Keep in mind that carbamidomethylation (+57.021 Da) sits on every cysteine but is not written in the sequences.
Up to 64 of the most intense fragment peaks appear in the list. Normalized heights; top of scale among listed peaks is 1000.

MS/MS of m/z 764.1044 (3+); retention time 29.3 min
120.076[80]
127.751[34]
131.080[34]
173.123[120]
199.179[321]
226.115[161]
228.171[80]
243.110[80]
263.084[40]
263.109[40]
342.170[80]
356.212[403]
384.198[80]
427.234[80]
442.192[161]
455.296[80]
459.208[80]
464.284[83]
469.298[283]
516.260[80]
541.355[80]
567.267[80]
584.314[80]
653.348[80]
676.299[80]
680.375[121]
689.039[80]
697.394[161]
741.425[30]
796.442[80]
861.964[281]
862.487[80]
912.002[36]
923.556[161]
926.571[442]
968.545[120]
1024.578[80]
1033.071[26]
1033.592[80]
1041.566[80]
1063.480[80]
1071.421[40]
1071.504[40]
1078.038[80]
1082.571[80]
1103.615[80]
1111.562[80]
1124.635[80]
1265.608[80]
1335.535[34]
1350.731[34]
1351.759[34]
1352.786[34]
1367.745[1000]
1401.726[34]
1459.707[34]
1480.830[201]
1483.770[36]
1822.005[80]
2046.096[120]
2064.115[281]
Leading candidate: LIELVNQLPQTDPALADLAKK (90%)
PTMs: none | Elemental formula: C103H176N26O32 | Monoisotopic mass: 2289.2944 Da | Backbone bonds with an ion: 7 of 20 | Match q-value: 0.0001 | Measured neutral mass: 2289.291 Da | Order not fixed by the main ion series: N6-Q7, P9-D12, P13-K21
Marked peaks: 1367.745 is y13, 926.571 is y9, 356.212 is b3, 199.179 is a2, 469.298 is b4, 861.964 is y16++, 2064.115 is y19, 1480.830 is y14, 442.192 is int. PQTD, 923.556 is b8, 2046.096 is y19-H2O, 243.110 is int. NQ, 796.442 is y15-NH3++, 1024.578 is y10-NH3, 1124.635 is y11-H2O, 1822.005 is y17, 1350.731 is y13-NH3

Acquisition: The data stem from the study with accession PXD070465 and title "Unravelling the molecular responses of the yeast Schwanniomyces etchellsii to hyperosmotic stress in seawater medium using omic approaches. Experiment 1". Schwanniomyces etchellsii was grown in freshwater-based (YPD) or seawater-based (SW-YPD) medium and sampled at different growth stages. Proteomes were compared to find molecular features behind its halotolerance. Sample details: organism: Schwanniomyces etchellsii; strain: CECT 11406; material: yeast cells. The sample was digested using trypsin. Instrument used: TripleTOF 6600+.